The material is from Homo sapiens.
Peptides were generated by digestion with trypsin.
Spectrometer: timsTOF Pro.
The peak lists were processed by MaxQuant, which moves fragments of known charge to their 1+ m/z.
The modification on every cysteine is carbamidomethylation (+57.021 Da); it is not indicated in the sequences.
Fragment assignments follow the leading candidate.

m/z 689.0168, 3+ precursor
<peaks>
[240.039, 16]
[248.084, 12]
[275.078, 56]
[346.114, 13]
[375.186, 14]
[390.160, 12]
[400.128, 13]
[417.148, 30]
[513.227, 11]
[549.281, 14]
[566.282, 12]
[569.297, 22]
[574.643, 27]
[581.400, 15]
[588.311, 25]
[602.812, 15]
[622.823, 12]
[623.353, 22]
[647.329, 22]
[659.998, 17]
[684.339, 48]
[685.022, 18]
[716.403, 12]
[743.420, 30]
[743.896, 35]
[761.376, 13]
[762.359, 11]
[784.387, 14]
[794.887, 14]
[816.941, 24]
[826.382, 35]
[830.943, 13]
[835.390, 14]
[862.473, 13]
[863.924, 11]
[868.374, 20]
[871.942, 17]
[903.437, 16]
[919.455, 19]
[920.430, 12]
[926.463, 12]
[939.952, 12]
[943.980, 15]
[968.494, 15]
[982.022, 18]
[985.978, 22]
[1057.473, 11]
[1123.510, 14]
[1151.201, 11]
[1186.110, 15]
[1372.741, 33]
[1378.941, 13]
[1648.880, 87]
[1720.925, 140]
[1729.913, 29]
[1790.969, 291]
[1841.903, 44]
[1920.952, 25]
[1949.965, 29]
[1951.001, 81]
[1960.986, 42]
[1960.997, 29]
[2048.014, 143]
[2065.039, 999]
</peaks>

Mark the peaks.
566.282 -> y_7^2, 622.823 -> y_8^2, 1372.741 -> y_9, 743.420 -> y_10^2, 1648.880 -> y_11, 1790.969 -> y_13, 1951.001 -> y_14, 275.078 -> b_2, 346.114 -> b_3, 417.148 -> b_4, 602.812 -> b_10^2, 400.128 -> b_4-NH3, 2065.039 -> precursor

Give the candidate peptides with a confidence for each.
NCAAYLKLRNWQWWR (near certain)

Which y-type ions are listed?
y7, y8, y9, y10, y11, y13 and y14.

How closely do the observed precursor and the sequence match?
Calculation gives m/z 689.0161, hence an error of +1.0 ppm.